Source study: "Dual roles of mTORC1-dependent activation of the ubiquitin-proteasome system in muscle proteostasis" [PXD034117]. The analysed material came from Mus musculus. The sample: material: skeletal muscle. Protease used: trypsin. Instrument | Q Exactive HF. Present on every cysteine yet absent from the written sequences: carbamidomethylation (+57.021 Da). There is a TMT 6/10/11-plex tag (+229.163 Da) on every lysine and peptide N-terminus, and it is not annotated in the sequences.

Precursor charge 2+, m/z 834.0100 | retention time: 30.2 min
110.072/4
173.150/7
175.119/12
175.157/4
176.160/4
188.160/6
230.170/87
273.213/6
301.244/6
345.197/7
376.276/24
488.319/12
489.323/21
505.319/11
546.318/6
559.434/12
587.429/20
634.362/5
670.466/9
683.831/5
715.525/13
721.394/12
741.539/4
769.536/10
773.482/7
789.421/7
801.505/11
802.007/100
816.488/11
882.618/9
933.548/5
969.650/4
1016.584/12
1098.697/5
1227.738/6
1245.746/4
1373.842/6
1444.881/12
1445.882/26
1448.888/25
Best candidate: KM(ox)VISEEK
Assignment confidence: firm
Modifications: oxidation on M2; Monoisotopic mass: 1665.9944 Da; Precursor mass error: +6.6 ppm; Explained intensity: 59%; Cleavages seen: 6 of 7; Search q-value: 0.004; Order not fixed by the main ion series: V3-I4
Fragment matches: cleaved tag 230.17, y1 376.28, y2 505.32, a1 559.43, b1 587.43, y3 634.36, b2-CH4SO 670.47, y4 721.39, b3-CH4SO 769.54, precursor-CH4SO++ 802.01, b4-CH4SO 882.62, y6 933.55, b5-CH4SO 969.65, y7-CH4SO 1016.58, b6-CH4SO 1098.70, b7-CH4SO 1227.74